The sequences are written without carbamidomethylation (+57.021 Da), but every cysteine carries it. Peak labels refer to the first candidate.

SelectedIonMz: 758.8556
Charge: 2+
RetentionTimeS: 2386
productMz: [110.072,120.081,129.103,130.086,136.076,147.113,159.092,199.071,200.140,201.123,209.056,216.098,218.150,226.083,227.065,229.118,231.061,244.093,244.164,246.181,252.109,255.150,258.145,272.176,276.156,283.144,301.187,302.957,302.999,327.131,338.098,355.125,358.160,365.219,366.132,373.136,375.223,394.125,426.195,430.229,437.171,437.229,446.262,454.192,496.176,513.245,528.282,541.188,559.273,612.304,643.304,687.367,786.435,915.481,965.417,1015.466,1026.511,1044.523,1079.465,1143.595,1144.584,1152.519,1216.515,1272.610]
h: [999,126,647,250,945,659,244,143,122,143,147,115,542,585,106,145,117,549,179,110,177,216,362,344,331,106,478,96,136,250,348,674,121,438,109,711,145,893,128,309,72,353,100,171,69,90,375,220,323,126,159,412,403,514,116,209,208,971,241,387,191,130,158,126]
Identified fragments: y1-H2O = 129.10, y1-NH3 = 130.09, y1 = 147.11, internal EV-CO = 201.12, a2 = 216.10, b2-H2O = 226.08, b2-NH3 = 227.07, internal EV = 229.12, b2 = 244.09, y2 = 244.16, internal KE = 258.15, y3 = 301.19, b3-H2O = 355.13, internal EVE = 358.16, b3 = 373.14, y4 = 430.23, b4-H2O = 454.19, y5 = 559.27, y6 = 687.37, y7 = 786.44, y8 = 915.48, y9-H2O = 1026.51, y9 = 1044.52, y10 = 1143.60
Proposed sequence: ENEVEEVKEEGPK with an M+1 precursor
Certainty: fairly high, 90%
Modifications: none
Elemental formula: C63H102N16O27
Theoretical neutral mass: 1514.7100 Da
Bond coverage: 11 of 12
Source protein: SERPINE1 mRNA-binding protein 1 (SERBP1, Q8NC51)
Position in protein: 274-286
Observed mass: 1515.697 Da (M+1 peak)
Residues the ladder does not order: E1-N2

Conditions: Sample from Homo sapiens. enzyme=trypsin. Frag. method: HCD.